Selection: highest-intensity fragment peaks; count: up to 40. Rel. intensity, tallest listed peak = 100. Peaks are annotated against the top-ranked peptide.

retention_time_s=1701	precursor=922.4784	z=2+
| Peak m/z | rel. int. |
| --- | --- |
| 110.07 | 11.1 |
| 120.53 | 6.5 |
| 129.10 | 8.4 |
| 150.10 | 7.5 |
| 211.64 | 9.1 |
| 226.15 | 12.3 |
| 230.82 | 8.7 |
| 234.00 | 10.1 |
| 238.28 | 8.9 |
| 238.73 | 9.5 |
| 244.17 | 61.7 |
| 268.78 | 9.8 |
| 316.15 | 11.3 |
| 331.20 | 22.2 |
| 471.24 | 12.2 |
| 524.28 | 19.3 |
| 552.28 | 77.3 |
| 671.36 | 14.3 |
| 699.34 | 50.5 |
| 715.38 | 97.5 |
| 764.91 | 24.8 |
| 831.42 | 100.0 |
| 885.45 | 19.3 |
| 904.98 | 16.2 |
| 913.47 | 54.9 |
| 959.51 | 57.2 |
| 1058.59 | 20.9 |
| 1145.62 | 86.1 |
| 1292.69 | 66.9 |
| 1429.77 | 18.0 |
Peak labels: {"y2": 244.17, "y3": 331.20, "y9": 831.42, "y10": 959.51, "y11": 1058.59, "y12": 1145.62, "y13": 1292.69, "y14++": 715.38, "y15++": 764.91, "b3": 316.15, "b5": 552.28, "b6": 699.34, "b8": 885.45, "y1-H2O": 129.10, "y2-H2O": 226.15, "a5": 524.28, "precursor-H2O++": 913.47, "immonium H": 110.07}
Proposed peptide: ISDVHFSVKPSASASSPK [99%]
Modified residues: none
Chemical formula: C81H130N22O27
Theoretical neutral mass: 1842.9476 Da
Precursor error: -2.9 ppm
Cleavages seen: 9 of 17
Protein's organism: Homo sapiens
Order not fixed by the main ion series: I1-D3, P10-S15, P17-K18

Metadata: The specimen is from Homo sapiens. Cleavage enzyme: trypsin. Fragmentation by HCD.